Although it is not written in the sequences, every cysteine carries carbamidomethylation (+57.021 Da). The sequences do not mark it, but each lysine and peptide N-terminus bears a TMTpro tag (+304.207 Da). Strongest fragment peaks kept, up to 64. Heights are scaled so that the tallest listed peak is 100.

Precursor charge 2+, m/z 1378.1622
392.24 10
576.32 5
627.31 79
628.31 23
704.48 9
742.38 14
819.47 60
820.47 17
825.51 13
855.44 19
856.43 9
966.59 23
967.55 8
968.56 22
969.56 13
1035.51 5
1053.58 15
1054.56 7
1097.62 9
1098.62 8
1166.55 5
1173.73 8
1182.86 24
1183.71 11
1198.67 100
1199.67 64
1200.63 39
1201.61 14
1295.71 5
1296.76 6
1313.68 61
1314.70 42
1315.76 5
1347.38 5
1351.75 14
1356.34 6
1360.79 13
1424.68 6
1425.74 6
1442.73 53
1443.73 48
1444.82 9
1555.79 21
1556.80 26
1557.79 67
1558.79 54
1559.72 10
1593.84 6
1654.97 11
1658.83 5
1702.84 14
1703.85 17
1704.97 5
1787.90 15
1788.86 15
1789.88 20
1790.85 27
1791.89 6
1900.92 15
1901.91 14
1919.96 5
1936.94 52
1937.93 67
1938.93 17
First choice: SPSQDFSFIEDTEILDSAMYR
ID confidence: 0.99
Modifications: only the fixed ones | Elemental formula: C115[13C]7H184N26[15N]2O42S | Precursor mass error: +2.9 ppm | Explained intensity: 80% | Backbone bonds with an ion: 14 of 20 | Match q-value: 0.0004 | Protein match: 182 kDa tankyrase-1-binding protein (TNKS1BP1, Q9C0C2) | Location: 1552-1572 | Order not shown by the fragments: P2-S3, E10-D11, S17-R21
Peaks accounted for:
* 392.24 = b1
* 576.32 = b3
* 627.31 = y5
* 628.31 = y5 isotope
* 704.48 = b4
* 742.38 = y6
* 819.47 = b5
* 820.47 = b5 isotope
* 855.44 = y7
* 856.43 = y7 isotope
* 966.59 = b6
* 967.55 = b6 isotope
* 968.56 = y8
* 969.56 = y8 isotope
* 1035.51 = b7-H2O
* 1053.58 = b7
* 1054.56 = b7 isotope
* 1097.62 = y9
* 1098.62 = y9 isotope
* 1173.73 = y20-H2O++
* 1182.86 = y20++
* 1198.67 = y10
* 1199.67 = y10 isotope
* 1296.76 = b9-NH3
* 1313.68 = y11 or b9
* 1442.73 = y12
* 1443.73 = y12 isotope
* 1555.79 = y13
* 1557.79 = b11
* 1558.79 = b11 isotope
* 1658.83 = b12
* 1702.84 = y14
* 1703.85 = y14 isotope
* 1787.90 = b13
* 1788.86 = b13 isotope
* 1789.88 = y15
* 1790.85 = y15 isotope
* 1900.92 = b14
* 1901.91 = b14 isotope
* 1919.96 = y16-NH3
* 1936.94 = y16
* 1937.93 = y16 isotope

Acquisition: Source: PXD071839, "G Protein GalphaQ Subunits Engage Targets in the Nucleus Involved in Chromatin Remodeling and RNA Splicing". Biological source: Homo sapiens. Experimental condition: strain: HEK293A; material: cells; extract: streptavidin pulldown of biotinylated proteins; multiplexed conditions: Galphaq(Q209L)-TurboID, Galphaq(wild type)-TurboID, TurboID-CaaX control. Digest: trypsin. Note that the data were acquired on Orbitrap Fusion with CID fragmentation. MS2 resolution: low (0.5 m/z tolerance).